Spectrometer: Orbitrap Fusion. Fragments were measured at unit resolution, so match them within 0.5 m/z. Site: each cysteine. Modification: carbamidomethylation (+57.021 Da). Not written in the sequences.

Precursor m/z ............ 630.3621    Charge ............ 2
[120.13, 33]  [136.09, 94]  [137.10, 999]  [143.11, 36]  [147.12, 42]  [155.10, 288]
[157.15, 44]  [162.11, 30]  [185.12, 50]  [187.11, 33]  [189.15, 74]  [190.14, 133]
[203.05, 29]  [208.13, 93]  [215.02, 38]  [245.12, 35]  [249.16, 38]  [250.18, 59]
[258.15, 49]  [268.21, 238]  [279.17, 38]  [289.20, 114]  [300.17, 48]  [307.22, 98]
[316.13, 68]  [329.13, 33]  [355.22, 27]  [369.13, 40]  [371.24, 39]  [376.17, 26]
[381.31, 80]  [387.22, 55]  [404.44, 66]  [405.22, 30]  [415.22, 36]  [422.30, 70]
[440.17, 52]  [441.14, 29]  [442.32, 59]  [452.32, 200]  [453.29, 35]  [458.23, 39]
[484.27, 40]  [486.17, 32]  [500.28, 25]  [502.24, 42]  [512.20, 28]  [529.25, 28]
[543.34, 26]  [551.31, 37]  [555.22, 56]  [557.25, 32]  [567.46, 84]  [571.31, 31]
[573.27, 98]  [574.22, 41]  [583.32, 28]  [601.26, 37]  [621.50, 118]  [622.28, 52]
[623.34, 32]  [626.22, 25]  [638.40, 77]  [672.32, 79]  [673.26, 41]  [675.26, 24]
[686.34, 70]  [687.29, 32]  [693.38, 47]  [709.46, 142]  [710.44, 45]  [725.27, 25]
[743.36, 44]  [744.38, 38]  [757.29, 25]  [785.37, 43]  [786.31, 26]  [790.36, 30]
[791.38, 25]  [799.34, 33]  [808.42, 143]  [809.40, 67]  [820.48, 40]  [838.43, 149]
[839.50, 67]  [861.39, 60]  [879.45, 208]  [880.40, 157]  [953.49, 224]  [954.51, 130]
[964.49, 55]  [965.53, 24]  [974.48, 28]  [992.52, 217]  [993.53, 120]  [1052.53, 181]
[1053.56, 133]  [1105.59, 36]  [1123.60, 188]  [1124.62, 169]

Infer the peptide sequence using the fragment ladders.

The 2+ precursor ion, m/z 630.3621, has neutral mass 1258.710 Da.

y series, C-terminal end first, starting from the mass of water plus a proton (19.018):
y 155.10: +136.08 = a stretch of undetermined residues
y 268.21: +113.11 = L/I
y 381.31: +113.10 = L/I
y 452.32: +71.01 = A
y 567.46: +115.14 = D
y 638.40: +70.94 = A
y 709.46: +71.06 = A
y 838.43: +128.97 = E
y 953.49: +115.06 = D
y 1052.53: +99.04 = V
y 1123.60: +71.07 = A
Last y ion to whole peptide (MH+): 136.12 = a stretch of undetermined residues

The b ladder begins at 1.007 (a proton) and is read from the N-terminus:
b 208.13: +207.12 = a stretch of undetermined residues
b 307.22: +99.09 = V
b 422.30: +115.08 = D
b 551.31: +129.01 = E
b 693.38: +142.07 = tentatively A + A
b 808.42: +115.04 = D
b 879.45: +71.03 = A
b 992.52: +113.07 = L/I
From the end of the b ladder to the whole peptide (MH+, less water): 249.19 = a stretch of undetermined residues

What the steps support is <gap 136.12>AVDEAADALL<gap 136.08>; they leave the rest open. L is written for L/I.

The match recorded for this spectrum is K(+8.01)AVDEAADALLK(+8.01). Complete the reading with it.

136.12 Da is K(+8.01), whose residues add up to 136.109.
136.08 Da is K(+8.01), whose residues add up to 136.109.
Total: 1258.710 Da calculated, 1258.710 Da from the precursor.

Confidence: near certain
Ion assignments: 137.10 [y1-18]; 155.10 [y1]; 190.14 [b2-18]; 208.13 [b2]; 250.18 [y2-18]; 268.21 [y2]; 279.17 [a3]; 289.20 [b3-18]; 307.22 [b3]; 381.31 [y3]; 422.30 [b4]; 452.32 [y4]; 453.29 [y4 13C]; 551.31 [b5]; 567.46 [y5]; 621.50 [precursor-18^2]; 638.40 [y6]; 675.26 [b7-18]; 693.38 [b7]; 709.46 [y7]; 710.44 [y7 13C]; 790.36 [b8-18]; 808.42 [b8]; 809.40 [b8 13C]; 820.48 [y8-18]; 838.43 [y8]; 839.50 [y8 13C]; 861.39 [b9-18]; 879.45 [b9]; 953.49 [y9]; 954.51 [y9 13C]; 964.49 [a10]; 974.48 [b10-18]; 992.52 [b10]; 993.53 [b10 13C]; 1052.53 [y10]; 1053.56 [y10 13C]; 1123.60 [y11]; 1124.62 [y11 13C]